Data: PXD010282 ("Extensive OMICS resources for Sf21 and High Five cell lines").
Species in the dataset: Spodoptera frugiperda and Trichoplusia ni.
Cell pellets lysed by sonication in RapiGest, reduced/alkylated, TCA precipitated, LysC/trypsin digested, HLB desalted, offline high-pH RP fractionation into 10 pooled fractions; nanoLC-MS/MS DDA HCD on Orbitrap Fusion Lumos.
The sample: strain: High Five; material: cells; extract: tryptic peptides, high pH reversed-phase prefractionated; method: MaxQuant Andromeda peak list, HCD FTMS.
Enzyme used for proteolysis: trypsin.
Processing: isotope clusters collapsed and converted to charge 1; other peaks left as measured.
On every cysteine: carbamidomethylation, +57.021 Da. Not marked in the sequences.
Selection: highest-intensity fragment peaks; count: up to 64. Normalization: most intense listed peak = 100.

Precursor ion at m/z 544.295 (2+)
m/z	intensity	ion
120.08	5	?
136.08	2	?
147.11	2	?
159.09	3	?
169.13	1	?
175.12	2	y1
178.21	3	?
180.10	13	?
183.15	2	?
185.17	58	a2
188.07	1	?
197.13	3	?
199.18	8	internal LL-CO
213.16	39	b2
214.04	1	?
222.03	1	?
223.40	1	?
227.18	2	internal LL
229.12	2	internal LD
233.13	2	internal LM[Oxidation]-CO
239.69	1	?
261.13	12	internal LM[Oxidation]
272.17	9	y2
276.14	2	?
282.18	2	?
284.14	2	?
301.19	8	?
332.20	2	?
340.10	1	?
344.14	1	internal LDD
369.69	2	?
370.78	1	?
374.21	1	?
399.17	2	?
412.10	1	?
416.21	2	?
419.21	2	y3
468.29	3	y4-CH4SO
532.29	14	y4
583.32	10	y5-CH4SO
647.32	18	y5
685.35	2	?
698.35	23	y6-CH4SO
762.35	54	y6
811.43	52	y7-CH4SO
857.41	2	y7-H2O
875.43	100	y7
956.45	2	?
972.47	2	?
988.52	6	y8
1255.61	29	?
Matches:
1) VLLDDLM[Oxidation]PR [99%]
Modified residues: oxidation on M7 | Share of listed intensity explained: 81% | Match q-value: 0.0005 | Order not shown by the fragments: none